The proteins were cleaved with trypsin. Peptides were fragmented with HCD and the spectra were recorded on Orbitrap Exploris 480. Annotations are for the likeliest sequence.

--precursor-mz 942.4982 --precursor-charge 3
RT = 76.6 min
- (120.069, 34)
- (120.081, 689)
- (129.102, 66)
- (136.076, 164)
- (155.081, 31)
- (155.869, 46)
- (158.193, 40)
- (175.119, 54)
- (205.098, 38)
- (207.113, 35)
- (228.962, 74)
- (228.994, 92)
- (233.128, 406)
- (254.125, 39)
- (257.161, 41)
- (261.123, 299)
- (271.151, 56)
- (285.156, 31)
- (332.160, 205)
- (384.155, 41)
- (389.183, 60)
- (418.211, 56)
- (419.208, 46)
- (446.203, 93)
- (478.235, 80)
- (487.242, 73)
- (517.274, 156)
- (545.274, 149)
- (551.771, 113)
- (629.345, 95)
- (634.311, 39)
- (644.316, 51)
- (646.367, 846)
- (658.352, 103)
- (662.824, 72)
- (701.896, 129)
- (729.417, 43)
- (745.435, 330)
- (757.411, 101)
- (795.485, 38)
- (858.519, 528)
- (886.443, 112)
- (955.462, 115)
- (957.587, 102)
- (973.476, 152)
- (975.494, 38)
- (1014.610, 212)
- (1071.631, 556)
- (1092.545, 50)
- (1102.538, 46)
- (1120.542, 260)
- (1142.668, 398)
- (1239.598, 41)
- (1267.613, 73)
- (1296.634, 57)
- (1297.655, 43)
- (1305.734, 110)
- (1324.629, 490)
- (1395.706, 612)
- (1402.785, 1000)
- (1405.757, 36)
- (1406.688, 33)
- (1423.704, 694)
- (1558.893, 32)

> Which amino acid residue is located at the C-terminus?
The residue is arginine (R).

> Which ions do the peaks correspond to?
{"120.081": "F immonium", "136.076": "Y immonium", "175.119": "y(1)", "205.098": "internal-FG", "233.128": "internal-PY-CO", "254.125": "b(2)-NH3", "261.123": "internal-PY", "271.151": "b(2)", "285.156": "internal-AGGV", "332.160": "internal-PYA", "389.183": "internal-PYAG", "419.208": "y(3)-NH3", "446.203": "internal-PYAGG", "478.235": "b(8)-H2O²⁺", "487.242": "b(8)²⁺", "545.274": "internal-PYAGGV", "551.771": "b(9)-H2O²⁺", "629.345": "y(5)-NH3", "634.311": "b(10)²⁺", "644.316": "b(5)", "646.367": "y(5)", "662.824": "b(11)²⁺", "701.896": "y(13)²⁺", "745.435": "y(6)", "858.519": "y(7)", "886.443": "b(7)", "955.462": "b(8)-H2O", "957.587": "y(8)", "973.476": "b(8)", "1014.610": "y(9)", "1071.631": "y(10)", "1092.545": "a(9)", "1102.538": "b(9)-H2O", "1120.542": "b(9)", "1142.668": "y(11)", "1267.613": "b(10)", "1296.634": "a(11)", "1305.734": "y(12)", "1324.629": "b(11)", "1395.706": "a(12)", "1402.785": "y(13)", "1406.688": "b(12)-NH3", "1423.704": "b(12)"}

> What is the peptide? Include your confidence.
NRPEFLESFFGVPYAGGVLVPINFR
Estimated probability: 0.99
Next best: none found

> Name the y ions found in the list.
y1, y5, y6, y7, y8, y9, y10, y11, y12 and y13.

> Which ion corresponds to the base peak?
m/z 1402.785: y(13), the last 13 residues (PYAGGVLVPINFR), charge 1+.

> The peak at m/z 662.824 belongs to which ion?
m/z 662.824 is assigned as b(11)²⁺, that is, the first 11 residues (NRPEFLESFFG), charge 2+.

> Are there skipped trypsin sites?
There are none.